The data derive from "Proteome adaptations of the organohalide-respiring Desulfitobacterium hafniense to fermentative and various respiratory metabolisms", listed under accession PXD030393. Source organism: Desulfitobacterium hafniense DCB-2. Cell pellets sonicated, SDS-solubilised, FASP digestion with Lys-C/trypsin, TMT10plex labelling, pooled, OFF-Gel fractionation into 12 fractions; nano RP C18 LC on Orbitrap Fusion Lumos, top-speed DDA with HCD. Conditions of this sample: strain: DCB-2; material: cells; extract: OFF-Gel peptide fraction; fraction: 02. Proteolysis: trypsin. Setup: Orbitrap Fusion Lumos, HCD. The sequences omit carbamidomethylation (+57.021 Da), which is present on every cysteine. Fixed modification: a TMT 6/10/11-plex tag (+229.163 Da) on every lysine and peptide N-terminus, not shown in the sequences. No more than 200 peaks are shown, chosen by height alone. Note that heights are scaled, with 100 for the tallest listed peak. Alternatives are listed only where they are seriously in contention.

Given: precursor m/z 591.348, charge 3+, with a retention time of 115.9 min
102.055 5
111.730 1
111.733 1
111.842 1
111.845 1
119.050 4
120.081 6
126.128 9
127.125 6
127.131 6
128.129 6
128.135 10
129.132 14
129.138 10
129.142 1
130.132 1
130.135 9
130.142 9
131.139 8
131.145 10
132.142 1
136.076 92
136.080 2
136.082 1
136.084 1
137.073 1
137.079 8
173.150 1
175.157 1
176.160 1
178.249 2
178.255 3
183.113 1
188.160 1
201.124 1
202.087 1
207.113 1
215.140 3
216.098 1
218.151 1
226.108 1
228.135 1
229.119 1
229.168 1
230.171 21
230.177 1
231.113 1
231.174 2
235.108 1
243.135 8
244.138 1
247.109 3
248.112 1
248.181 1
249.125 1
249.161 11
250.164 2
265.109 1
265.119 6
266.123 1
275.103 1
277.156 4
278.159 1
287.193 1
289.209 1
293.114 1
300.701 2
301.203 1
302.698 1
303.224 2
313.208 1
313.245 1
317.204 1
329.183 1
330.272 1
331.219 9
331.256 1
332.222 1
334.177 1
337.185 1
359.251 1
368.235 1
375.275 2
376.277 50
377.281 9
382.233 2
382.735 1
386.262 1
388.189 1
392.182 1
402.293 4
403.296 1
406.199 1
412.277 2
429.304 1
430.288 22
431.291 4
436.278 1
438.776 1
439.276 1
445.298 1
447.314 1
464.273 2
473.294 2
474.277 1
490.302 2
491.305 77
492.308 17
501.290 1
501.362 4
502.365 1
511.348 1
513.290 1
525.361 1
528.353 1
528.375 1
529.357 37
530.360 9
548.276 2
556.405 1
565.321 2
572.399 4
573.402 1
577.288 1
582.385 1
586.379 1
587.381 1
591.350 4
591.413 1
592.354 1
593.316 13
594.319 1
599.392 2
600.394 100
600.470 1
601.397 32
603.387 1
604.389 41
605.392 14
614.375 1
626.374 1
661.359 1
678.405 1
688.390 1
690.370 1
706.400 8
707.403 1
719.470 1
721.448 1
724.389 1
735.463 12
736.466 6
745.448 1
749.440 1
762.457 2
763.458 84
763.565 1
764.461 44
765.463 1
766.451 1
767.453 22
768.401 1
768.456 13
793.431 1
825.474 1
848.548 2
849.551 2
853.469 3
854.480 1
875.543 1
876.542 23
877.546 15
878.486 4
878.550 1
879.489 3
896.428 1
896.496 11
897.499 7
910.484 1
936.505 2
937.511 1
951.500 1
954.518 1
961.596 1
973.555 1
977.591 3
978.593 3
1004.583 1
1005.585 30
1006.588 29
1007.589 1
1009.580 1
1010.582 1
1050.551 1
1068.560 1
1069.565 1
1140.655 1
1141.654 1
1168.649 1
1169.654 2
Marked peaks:
y1	376.277
y2	491.305
y3	604.389
y3 2+	302.698
y4	767.453
y5	896.496
y6	1009.580
b1	331.219
b2	430.288
b3	529.357
b4	600.394
b5	763.458
b6	876.542
b7	1005.585
b8	1168.649
y1-NH3	359.251
y2-H2O	473.294
y2-NH3	474.277
y3-H2O	586.379
y4-H2O	749.440
y5-H2O	878.486
b2-H2O	412.277
b3-H2O	511.348
b4-H2O	582.385
b5-H2O	745.448
a1	303.224
a2	402.293
a3	501.362
a4	572.399
a5	735.463
a6	848.548
a7	977.591
a8	1140.655
p 3+	591.350
internal LD-CO	201.124
internal AY-CO	207.113
internal LE-CO	215.140
internal LD	229.119
internal AY	235.108
internal LE	243.135
internal YL-CO	249.161
internal EY-CO	265.119
internal EY-H2O	275.103
internal YL	277.156
internal EY	293.114
internal VAY	334.177
internal YLE-H2O	388.189
internal YLD	392.182
internal YLE	406.199
Imm-E	102.055
Imm-Y	136.076
whole tag	230.171
reporter	126.128
reporter	127.125
reporter	127.131
reporter	128.129
reporter	128.135
reporter	129.132
reporter	129.138
reporter	129.142
reporter	130.132
reporter	130.135
reporter	130.142
reporter	131.139
reporter	131.145
reporter 13C	132.142
whole tag 13C	231.174
internal LE 13C	244.138
internal YL-CO 13C	250.164
internal EY-CO 13C	266.123
internal YL 13C	278.159
b1 13C	332.222
y1 13C	377.281
a2 13C	403.296
b2 13C	431.291
y2 13C	492.308
a3 13C	502.365
b3 13C	530.360
a4 13C	573.402
y3-H2O 13C	587.381
b4 13C	601.397
y3 13C	605.392
a5 13C	736.466
b5 13C	764.461
b5 13C2	765.463
y4 13C	768.456
a6 13C	849.551
b6 13C	877.546
b6 13C2	878.550
y5-H2O 13C	879.489
y5 13C	897.499
a7 13C	978.593
b7 13C	1006.588
b7 13C2	1007.589
y6 13C	1010.582
a8 13C	1141.654
Proposed peptide: TVVAYLEYLDK
Estimated probability: 99%
Mods: only the fixed ones
Theoretical neutral mass: 1771.0173 Da
Explained intensity: 89%
Bonds covered: 10 of 10
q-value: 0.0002
Organism: Desulfitobacterium hafniense
Neutral mass: 1771.022 Da
Order not fixed by the main ion series: none
Further peaks fit a co-eluting peptide: SFLSEFAGLTDK, 3+, precursor 591.67. Ions: b2 464.273, y3 592.354, y5 762.457, b5 793.431, b8 1068.560